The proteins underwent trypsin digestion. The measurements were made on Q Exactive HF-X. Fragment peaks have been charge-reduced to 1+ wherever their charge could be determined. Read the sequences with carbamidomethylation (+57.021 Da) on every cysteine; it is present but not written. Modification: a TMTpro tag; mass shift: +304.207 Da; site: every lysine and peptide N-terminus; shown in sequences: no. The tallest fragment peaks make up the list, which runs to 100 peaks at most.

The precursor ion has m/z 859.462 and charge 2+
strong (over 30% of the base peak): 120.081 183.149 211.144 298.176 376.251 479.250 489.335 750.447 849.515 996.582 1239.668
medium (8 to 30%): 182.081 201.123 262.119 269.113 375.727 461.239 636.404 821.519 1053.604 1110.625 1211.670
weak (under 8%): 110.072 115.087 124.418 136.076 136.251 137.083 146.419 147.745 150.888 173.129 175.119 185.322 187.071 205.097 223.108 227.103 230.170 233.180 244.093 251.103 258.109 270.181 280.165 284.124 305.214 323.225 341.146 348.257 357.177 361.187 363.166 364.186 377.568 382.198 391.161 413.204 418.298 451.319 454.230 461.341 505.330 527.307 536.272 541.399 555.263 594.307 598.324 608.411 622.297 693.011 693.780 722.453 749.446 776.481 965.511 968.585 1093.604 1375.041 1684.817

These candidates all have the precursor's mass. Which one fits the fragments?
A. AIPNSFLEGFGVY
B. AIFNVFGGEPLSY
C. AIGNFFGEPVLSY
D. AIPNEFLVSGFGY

Answer: B
b and y ion matches: 3 for A, 13 for B, 5 for C and 3 for D.

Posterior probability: 0.99
Assignments: 182.081 y1, 269.113 y2, 382.198 y3, 479.250 y4, 376.251 b1, 489.335 b2, 636.404 b3, 750.447 b4, 849.515 b5, 996.582 b6, 1053.604 b7, 1110.625 b8, 1239.668 b9, 251.103 y2-H2O, 364.186 y3-H2O, 461.239 y4-H2O, 1093.604 b8-NH3, 348.257 a1, 461.341 a2, 608.411 a3, 722.453 a4, 821.519 a5, 968.585 a6, 1211.670 a9, 173.129 LS-CO internal, 183.149 PL-CO internal, 187.071 GE internal, 201.123 LS internal, 205.097 FG internal, 211.144 PL internal, 227.103 EP internal, 244.093 GGE internal, 262.119 FN internal, 280.165 PLS-H2O internal, 284.124 GEP internal, 298.176 PLS internal, 341.146 GGEP internal, 361.187 FNV internal, 391.161 FGGE internal, 120.081 imm. F, 136.076 imm. Y, 305.214 cleaved tag